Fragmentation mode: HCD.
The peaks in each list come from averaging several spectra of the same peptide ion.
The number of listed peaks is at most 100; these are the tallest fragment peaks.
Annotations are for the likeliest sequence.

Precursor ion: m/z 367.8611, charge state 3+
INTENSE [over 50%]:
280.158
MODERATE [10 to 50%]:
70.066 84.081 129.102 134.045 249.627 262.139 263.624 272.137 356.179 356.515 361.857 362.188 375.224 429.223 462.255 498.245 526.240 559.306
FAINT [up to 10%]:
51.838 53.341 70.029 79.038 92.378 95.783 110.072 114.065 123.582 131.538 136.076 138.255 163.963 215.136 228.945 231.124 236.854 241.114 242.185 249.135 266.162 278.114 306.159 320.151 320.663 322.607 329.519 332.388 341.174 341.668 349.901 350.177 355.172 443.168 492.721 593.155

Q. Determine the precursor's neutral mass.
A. That works out to 1100.561 Da: (m/z − 1.00728) × 3.

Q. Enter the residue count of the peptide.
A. 9 residues long.

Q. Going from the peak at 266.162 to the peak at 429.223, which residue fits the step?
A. The observed gap, 163.061, agrees with the residue mass of tyrosine (Y), 163.063.

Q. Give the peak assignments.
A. 134.045 is y1+ +D | 262.139 is y2+ +K | 375.224 is y3+ +L | 462.255 is y4+ +S | 559.306 is y5+ +P | 280.158 is y5++ | 266.162 is b2+ +KH | 429.223 is b3+ +Y | 272.137 is b4++ +N | 320.663 is b5++ +P | 249.135 is b2-NH3+ | 526.240 is b4-NH3+ | 263.624 is b4-NH3++ | 355.172 is b6-H2O++ | 361.857 is precursor-H2O+++ | 362.188 is precursor-NH3+++ | 242.185 is LK internal | 278.114 is YN internal | 70.066 is immonium P | 84.081 is immonium K-NH3 | 110.072 is immonium H | 136.076 is immonium Y

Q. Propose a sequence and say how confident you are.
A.
* KHYNPSLKD - 99%

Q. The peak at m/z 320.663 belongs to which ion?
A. m/z 320.663 is assigned as b5++, that is, the first 5 residues (KHYNP), charge 2+.

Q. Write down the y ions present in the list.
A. y1, y2, y3, y4 and y5.

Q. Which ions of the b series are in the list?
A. b2, b3, b4 and b5.